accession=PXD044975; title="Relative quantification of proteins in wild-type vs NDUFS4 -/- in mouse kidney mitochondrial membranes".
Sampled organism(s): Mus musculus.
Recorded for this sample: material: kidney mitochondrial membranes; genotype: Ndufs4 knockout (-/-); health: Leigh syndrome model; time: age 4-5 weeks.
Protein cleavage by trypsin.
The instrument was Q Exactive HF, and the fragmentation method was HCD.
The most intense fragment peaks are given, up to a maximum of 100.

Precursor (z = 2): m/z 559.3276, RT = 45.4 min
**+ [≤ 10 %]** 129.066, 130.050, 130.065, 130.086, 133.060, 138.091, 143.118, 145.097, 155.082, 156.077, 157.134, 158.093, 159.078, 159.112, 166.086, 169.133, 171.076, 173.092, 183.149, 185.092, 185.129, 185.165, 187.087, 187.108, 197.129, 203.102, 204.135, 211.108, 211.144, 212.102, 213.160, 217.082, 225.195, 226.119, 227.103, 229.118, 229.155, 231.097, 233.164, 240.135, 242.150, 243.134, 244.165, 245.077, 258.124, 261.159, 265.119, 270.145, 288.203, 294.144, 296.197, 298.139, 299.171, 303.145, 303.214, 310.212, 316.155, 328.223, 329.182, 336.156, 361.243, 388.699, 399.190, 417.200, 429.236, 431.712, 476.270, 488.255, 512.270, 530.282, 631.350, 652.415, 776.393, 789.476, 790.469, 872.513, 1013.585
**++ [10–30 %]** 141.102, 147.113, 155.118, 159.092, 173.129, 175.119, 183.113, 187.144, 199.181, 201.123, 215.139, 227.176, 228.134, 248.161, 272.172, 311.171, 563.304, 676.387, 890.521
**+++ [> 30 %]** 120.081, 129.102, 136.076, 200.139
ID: NITLLSDITK
Confidence: firm, 99%
Calculated mass: 1116.6390 Da
Error: +1.4 ppm
Intensity explained: 34%
Bonds covered: 8 of 9
Observed mass: 1116.641 Da
Termini: one end was not made by the enzyme
Order not fixed by the main ion series: N1-I2
Identified fragments:
129.102: y1-18
130.086: y1-17
147.113: y1
200.139: a2
211.108: b2-17
228.134: b2
248.161: y2
310.212: internal ITL-18
311.171: b3-18
328.223: internal ITL
329.182: b3
361.243: y3
417.200: internal SDIT
429.236: internal LLSD
476.270: y4
563.304: y5
676.387: y6
789.476: y7
872.513: y8-18
890.521: y8